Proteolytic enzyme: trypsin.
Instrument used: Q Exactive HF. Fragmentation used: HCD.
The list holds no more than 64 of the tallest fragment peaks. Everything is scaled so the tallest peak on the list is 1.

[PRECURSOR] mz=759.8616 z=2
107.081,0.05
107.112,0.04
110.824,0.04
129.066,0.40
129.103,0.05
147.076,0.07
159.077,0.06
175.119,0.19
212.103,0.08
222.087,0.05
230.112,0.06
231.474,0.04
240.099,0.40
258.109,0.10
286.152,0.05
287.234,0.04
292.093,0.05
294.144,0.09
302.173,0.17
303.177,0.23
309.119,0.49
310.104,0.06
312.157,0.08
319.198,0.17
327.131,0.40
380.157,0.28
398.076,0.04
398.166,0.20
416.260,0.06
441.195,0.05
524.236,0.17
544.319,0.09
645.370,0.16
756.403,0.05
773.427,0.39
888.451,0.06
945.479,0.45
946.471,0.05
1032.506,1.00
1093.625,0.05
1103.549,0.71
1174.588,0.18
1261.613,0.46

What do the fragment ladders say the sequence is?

The 2+ precursor ion, m/z 759.8616, has neutral mass 1517.709 Da.

Reading from the C-terminal end, the y series starts at water plus a proton (19.018):
y1 175.119: +156.101 = R
y2 303.177: +128.058 = Q
y3 416.260: +113.083 = L/I
y4 544.319: +128.059 = Q
y5 645.370: +101.051 = T
y6 773.427: +128.057 = Q
y7 888.451: +115.024 = D
y8 945.479: +57.028 = G
y9 1032.506: +87.027 = S
y10 1103.549: +71.043 = A
y11 1174.588: +71.039 = A
y12 1261.613: +87.025 = S
Remaining mass between the last y ion and MH+: 257.10 = a gap that fits A + W, or E + Q (order open)

Putting the steps together: {257.10}SAASGDQTQLQR. This is not a full sequence. Each L may be isoleucine.

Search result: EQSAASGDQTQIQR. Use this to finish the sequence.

EQ weighs 257.101, for the gap of 257.10.
Total: 1517.707 Da calculated, 1517.709 Da from the precursor.

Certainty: 0.99
Fragment annotation: 1032.506: y9, 1103.549: y10, 1261.613: y12, 945.479: y8, 240.099: b2-18, 327.131: b3-18, 773.427: y6, 303.177: y2, 398.166: b4-18, 175.119: y1, 1174.588: y11, 645.370: y5, 258.109: b2, 544.319: y4, 230.112: a2, 888.451: y7, 416.260: y3, 159.077: int SA, 286.152: y2-17, 756.403: y6-17